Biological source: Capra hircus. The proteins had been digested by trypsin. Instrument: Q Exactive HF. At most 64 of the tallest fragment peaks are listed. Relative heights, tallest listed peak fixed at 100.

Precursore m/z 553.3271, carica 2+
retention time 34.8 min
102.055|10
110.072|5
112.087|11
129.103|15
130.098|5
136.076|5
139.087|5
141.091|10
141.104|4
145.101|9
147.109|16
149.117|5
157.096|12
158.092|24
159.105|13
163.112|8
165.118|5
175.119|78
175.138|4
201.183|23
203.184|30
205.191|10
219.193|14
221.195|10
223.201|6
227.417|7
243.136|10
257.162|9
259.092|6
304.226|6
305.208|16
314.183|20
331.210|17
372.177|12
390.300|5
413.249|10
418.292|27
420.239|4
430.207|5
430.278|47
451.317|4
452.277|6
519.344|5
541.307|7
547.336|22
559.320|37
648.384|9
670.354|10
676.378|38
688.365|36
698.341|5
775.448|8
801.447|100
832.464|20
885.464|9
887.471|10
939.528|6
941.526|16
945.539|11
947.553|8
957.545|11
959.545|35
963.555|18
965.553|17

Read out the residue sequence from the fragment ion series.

A precursor at m/z 553.3271 with charge 2+ means a neutral mass of 1104.640 Da.

The y series goes from the C-terminus, and its starting value is water plus a proton (19.018):
y1 175.119: +156.101 = R
y? 331.210: +156.091 = tentatively R, or G + V, order unknown
y? 430.278: +99.068 = V
y? 559.320: +129.042 = E
y? 688.365: +129.045 = E
The gap from the last y ion to the whole peptide (MH+) is 417.28, which corresponds to L/I with the terminal +304.21

The b series goes from the N-terminus, and its starting value is a proton (1.007):
b1 418.292: +417.285 = L/I with the terminal +304.21
b2 547.336: +129.044 = E
b3 676.378: +129.042 = E
b4 775.448: +99.070 = V
b5 832.464: +57.016 = G
Last b ion to whole peptide (MH+, less water): 255.17 = tentatively R + V, order unknown

Across the two ladders, b 832.464 to the complement of y 175.119: 99.07 = V

Sequence matched: [+304.2054]-LEEVGVR (theoretical mass 1104.645 Da). Caveat: nothing in these steps tells L from I.

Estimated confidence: 0.99
Labelled peaks: 175.119 y1 +R, 331.210 y3 +GV, 430.278 y4 +V, 559.320 y5 +E, 688.365 y6 +E, 418.292 b1 +[+304.2054]-L, 547.336 b2 +E, 676.378 b3 +E, 775.448 b4 +V, 832.464 b5 +G, 158.092 y1-NH3, 257.162 y2-NH3, 314.183 y3-NH3, 413.249 y4-NH3, 541.307 y5-H2O, 670.354 y6-H2O, 390.300 a1, 519.344 a2, 648.384 a3, 129.103 int. VG-CO, 157.096 int. VG, 259.092 int. EE, 102.055 immonium E, 112.087 immonium R-NH3